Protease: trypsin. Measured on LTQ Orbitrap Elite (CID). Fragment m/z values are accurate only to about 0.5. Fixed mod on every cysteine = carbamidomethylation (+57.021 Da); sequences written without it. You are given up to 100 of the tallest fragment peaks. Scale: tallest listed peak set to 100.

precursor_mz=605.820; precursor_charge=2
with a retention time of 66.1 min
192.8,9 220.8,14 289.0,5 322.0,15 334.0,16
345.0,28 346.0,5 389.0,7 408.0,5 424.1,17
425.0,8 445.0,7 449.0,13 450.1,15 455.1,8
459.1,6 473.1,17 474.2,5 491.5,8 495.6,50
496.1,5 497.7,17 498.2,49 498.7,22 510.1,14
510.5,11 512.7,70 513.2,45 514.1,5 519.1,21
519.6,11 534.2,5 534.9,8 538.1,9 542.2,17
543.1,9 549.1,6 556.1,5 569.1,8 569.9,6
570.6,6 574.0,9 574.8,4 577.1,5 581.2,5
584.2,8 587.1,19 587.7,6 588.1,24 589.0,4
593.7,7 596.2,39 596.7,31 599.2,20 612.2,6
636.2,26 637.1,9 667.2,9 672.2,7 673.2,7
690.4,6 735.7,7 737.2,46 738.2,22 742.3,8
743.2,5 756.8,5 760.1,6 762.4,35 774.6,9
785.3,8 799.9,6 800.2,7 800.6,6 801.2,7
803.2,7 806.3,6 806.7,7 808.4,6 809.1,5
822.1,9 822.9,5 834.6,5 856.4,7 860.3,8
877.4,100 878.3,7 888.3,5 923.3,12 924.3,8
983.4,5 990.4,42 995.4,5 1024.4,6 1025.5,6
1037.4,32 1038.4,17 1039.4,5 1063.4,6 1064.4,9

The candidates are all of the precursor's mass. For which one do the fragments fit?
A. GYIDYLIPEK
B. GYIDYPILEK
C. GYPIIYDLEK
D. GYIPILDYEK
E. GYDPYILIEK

B; GYIDYPILEK. Matching the b and y ions to the spectrum gives 11 for A, 13 for B, 9 for C, 8 for D and 8 for E.

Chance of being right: 99%
Peak identities: 220.8 (b2) | 334.0 (b3) | 449.0 (b4) | 495.6 (y8 2+) | 581.2 (y5-H2O) | 584.2 (a5) | 596.7 (parent-H2O 2+) | 599.2 (y5) | 612.2 (b5) | 762.4 (y6) | 860.3 (y7-NH3) | 877.4 (y7) | 878.3 (y7 13C) | 990.4 (y8) | 1064.4 (b9)